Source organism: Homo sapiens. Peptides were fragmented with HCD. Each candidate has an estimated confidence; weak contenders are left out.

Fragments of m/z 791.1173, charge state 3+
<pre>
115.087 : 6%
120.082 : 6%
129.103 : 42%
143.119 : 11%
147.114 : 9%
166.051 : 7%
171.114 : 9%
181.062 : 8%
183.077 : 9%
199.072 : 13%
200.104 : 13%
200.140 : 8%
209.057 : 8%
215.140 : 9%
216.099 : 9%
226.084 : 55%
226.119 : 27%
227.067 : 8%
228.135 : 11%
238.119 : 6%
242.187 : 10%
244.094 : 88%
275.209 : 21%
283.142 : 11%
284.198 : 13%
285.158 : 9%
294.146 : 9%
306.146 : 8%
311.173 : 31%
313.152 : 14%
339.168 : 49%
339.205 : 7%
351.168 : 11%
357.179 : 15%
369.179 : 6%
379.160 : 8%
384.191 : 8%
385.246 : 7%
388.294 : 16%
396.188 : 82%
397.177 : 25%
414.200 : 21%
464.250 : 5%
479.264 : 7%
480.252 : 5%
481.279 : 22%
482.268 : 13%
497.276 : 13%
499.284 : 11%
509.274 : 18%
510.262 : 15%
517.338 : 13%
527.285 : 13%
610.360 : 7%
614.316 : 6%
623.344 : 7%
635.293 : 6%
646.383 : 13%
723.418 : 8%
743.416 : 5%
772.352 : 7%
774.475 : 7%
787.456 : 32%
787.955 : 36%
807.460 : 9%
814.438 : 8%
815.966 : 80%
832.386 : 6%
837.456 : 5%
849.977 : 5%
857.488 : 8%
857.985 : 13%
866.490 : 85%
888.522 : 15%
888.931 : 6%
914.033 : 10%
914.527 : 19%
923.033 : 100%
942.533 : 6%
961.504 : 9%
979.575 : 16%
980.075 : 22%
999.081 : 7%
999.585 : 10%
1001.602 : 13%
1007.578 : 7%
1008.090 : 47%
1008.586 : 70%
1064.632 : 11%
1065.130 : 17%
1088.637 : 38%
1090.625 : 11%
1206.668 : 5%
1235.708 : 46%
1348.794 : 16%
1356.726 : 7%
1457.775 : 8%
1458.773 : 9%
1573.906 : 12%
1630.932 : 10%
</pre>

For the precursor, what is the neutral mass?
(m/z − 1.00728) × 3 = 2370.330 Da.

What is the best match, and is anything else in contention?
ENLGILTGPQLFSLNKEELKK - high, 99%

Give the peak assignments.
923.033 = y16++, 244.094 = b2, 866.490 = y15++, 396.188 = b4-H2O, 815.966 = y14++, 1008.586 = y18++ M+1, 226.084 = b2-H2O, 339.168 = b3-H2O, 1008.090 = y18++, 1235.708 = y10, 129.103 = y1-H2O, 1088.637 = y9, 787.955 = y13++ M+1, 787.456 = y13++, 226.119 = int. PQ, 397.177 = b4-NH3, 980.075 = y17++ M+1, 414.200 = b4, 275.209 = y2, 914.527 = y16-NH3++, 509.274 = b5-H2O, 1065.130 = y19++ M+1, 979.575 = y17++, 1348.794 = y11, 388.294 = y3, 510.262 = b5-NH3, 888.522 = y7, 357.179 = b3, 527.285 = b5, 1001.602 = y8, 284.198 = int. LGI, 857.985 = y15-NH3++, 517.338 = y4, 646.383 = y5, 1573.906 = y13, 228.135 = int. NL, 143.119 = int. LG-CO, 1064.632 = y19++, 283.142 = int. GPQ, 914.033 = y16-H2O++, 242.187 = int. LK, 999.585 = y18-H2O++ M+1, 1630.932 = y14, 285.158 = int. NLG, 216.099 = a2, 171.114 = int. LG, 147.114 = y1, 807.460 = y14-NH3++, 215.140 = int. LT, 384.191 = int. TGPQ, 200.140 = int. NL-CO, 857.488 = y15-H2O++, 227.067 = b2-NH3, 385.246 = int. GILT, 774.475 = y6, 623.344 = b6-NH3, 999.081 = y18-H2O++, 339.205 = int. PQL, 120.082 = immonium F